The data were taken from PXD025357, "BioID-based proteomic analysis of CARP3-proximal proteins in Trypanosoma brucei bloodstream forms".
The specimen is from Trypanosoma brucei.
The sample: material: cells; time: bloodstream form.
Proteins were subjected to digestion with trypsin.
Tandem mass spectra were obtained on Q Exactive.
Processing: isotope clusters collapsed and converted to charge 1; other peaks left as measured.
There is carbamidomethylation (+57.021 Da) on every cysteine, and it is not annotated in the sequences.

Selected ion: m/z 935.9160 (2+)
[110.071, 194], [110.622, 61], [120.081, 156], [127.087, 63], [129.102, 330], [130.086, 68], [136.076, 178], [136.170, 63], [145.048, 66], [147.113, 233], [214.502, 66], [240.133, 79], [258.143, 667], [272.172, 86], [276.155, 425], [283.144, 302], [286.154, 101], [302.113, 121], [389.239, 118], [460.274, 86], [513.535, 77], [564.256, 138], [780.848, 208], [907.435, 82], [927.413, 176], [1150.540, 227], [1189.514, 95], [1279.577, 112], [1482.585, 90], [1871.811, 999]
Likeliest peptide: YFSGHENEQW[Dioxidation]TAIEK (85%)
Molecular formula: C83H115N21O29; Calculated monoisotopic mass: 1869.8170 Da; Precursor mass error: +0.3 ppm; Explained intensity: 64%; Bond coverage: 8 of 14; Order not fixed by the main ion series: Y1-F2, S3-H5, N7-E8, Q9-T11
Assignments:
[110.071, 194] (imm(H)), [110.622, 61] (unknown), [120.081, 156] (imm(F)), [127.087, 63] (unknown), [129.102, 330] (y1-18), [130.086, 68] (y1-17), [136.076, 178] (imm(Y)), [136.170, 63] (unknown), [145.048, 66] (unknown), [147.113, 233] (y1), [214.502, 66] (unknown), [240.133, 79] (unknown), [258.143, 667] (y2-18), [272.172, 86] (unknown), [276.155, 425] (y2), [283.144, 302] (a2), [286.154, 101] (unknown), [302.113, 121] (unknown), [389.239, 118] (y3), [460.274, 86] (y4), [513.535, 77] (unknown), [564.256, 138] (unknown), [780.848, 208] (y13(2+)), [907.435, 82] (y7), [927.413, 176] (precursor-17(2+)), [1150.540, 227] (y9), [1189.514, 95] (unknown), [1279.577, 112] (y10), [1482.585, 90] (b12), [1871.811, 999] (unknown)